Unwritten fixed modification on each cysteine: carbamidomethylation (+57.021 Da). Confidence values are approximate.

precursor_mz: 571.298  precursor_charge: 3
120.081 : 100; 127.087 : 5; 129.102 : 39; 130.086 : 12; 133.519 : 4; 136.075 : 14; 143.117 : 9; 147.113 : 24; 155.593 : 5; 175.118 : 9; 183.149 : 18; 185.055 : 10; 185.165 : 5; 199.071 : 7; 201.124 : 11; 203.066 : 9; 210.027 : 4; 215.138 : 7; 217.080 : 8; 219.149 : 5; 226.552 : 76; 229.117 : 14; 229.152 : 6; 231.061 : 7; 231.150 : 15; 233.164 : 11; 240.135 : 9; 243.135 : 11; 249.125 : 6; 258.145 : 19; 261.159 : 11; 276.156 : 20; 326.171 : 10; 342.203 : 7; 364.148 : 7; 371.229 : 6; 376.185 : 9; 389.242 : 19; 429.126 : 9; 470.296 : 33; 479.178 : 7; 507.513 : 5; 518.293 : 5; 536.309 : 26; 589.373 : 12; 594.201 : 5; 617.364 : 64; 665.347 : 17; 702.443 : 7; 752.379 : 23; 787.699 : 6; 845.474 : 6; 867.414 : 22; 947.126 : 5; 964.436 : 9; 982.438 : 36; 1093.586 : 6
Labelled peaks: 147.113 (y1 +K), 276.156 (y2 +E), 389.242 (y3 +L), 536.309 (y4 +F), 665.347 (y5 +E), 752.379 (y6 +S), 867.414 (y7 +D), 982.438 (y8 +D), 371.229 (b3 +KLE), 470.296 (b4 +V), 617.364 (b5 +F), 845.474 (b7 +LD), 129.102 (y1-H2O), 130.086 (y1-NH3), 258.145 (y2-H2O), 518.293 (y4-H2O), 964.436 (y8-H2O), 589.373 (a5), 185.055 (internal-DS-H2O), 199.071 (internal-SE-H2O), 201.124 (internal-EV-CO), 203.066 (internal-DS), 215.138 (internal-LE-CO), 217.080 (internal-SE), 229.117 (internal-EV), 231.061 (internal-DD), 233.164 (internal-FL-CO), 243.135 (internal-LE), 261.159 (internal-FL), 342.203 (internal-LEV), 364.148 (internal-SEF), 376.185 (internal-EVF), 479.178 (internal-DSEF), 120.081 (imm F)
Shortlist:
* KLEVFLDDSEFLEK [high, 99%]
Molecular formula: C79H122N16O26
Calculated monoisotopic mass: 1710.8716 Da
Share of listed intensity explained: 72%
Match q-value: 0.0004
Protein match: Alpha-1,4 glucan phosphorylase (CBS1_06535, A0ABX5QUZ0)
Location: 503-516
Taxon: Fervidobacterium changbaicum
Measured neutral mass: 1710.872 Da
Stretches of unproven order: K1-E3

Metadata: Derived from Fervidobacterium changbaicum. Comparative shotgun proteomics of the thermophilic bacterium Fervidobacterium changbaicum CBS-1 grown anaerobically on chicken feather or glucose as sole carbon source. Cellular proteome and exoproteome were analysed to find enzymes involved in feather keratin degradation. Recorded for this sample: strain: CBS-1; genome: CP026721. Proteolysis was carried out with trypsin. MS/MS acquired on Orbitrap Exploris 480.